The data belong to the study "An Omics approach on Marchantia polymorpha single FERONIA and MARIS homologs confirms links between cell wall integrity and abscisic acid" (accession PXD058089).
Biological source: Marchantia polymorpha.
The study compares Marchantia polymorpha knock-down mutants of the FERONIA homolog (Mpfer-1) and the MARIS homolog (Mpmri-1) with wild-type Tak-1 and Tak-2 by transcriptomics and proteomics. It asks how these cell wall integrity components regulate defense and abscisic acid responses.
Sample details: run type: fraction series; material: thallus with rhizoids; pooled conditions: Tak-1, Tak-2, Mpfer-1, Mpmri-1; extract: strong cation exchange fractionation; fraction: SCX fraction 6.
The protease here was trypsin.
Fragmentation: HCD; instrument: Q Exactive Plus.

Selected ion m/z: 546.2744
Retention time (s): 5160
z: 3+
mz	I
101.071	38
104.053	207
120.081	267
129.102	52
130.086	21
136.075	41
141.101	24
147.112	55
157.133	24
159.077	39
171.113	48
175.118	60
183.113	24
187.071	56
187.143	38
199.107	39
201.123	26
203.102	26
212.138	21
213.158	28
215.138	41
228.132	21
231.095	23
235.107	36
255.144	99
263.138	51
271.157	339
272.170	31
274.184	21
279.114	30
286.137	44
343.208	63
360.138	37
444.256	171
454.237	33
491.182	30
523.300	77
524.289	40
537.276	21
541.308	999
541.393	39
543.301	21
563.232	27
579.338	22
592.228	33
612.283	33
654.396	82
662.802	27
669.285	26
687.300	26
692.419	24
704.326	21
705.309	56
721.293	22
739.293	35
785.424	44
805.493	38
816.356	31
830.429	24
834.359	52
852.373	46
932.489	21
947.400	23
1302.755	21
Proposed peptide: LTTEEMFMLPTAPR
Reliability: 99%
Elemental formula: C72H117N17O22S2 | Calculated monoisotopic mass: 1635.8001 Da | Explained intensity: 71% | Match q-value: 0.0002 | Source protein: Uncharacterized protein (AXG93_517s1380, A0A176VJN6) | Taxon: Marchantia polymorpha
Ion assignments: 104.053 imm(M) | 120.081 imm(F) | 171.113 PT-CO internal | 175.118 y1 | 187.143 a2 | 199.107 PT internal | 203.102 TT internal | 215.138 b2 | 231.095 TE internal | 255.144 y2-NH3 | 271.157 y5++ | 272.170 y2 | 279.114 MF internal | 343.208 y3 | 360.138 TEE internal | 444.256 y4 | 491.182 TEEM internal | 523.300 y5-H2O | 541.308 y5 | 654.396 y6 | 687.300 b6-H2O | 705.309 b6 | 785.424 y7 | 834.359 b7-H2O | 852.373 b7 | 932.489 y8